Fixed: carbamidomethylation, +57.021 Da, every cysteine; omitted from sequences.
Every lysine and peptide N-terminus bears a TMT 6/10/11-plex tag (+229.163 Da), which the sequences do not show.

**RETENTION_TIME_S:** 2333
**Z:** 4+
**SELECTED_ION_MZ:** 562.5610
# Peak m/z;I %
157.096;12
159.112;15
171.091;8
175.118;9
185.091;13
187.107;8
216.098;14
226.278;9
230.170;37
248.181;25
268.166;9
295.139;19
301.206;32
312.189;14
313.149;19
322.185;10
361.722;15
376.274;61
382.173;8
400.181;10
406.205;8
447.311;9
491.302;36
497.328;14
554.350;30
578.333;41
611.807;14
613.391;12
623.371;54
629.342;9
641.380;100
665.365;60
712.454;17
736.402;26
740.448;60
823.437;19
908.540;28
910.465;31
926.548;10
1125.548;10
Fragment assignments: 376.274 [y1] | 491.302 [y2] | 578.333 [y3] | 665.365 [y4] | 736.402 [y5] | 823.437 [y6] | 910.465 [y7] | 1125.548 [y9] | 611.807 [y10(2+)] | 301.206 [b1] | 497.328 [b3] | 554.350 [b4] | 641.380 [b5] | 740.448 [b6] | 926.548 [b8] | 623.371 [b5-H2O] | 908.540 [b8-H2O] | 712.454 [a6] | 157.096 [VG internal] | 159.112 [SV-CO internal] | 185.091 [PS internal] | 187.107 [SV internal] | 216.098 [SQ internal] | 295.139 [PSQ-H2O internal] | 313.149 [PSQ internal] | 400.181 [PSQS internal] | 230.170 [whole tag]
Proposed sequence: APVGSVVSVPSQSSASSDK
Assignment confidence: 0.99
Molecular formula: C90[13C]8H165N23[15N]2O34
Error: -0.5 ppm
Share of listed intensity explained: 84%
Cleavages seen: 15 of 18
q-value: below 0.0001
Precursor neutral mass: 2246.215 Da

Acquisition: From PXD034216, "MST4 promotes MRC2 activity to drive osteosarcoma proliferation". Material from Homo sapiens was analysed. Recorded for this sample: strain: SaOS-2; material: osteosarcoma cells; tmt mix: MST4 overexpression and empty vector control, three replicates each. The protease here was trypsin. Fragmentation was carried out by HCD, with Orbitrap Fusion as the instrument.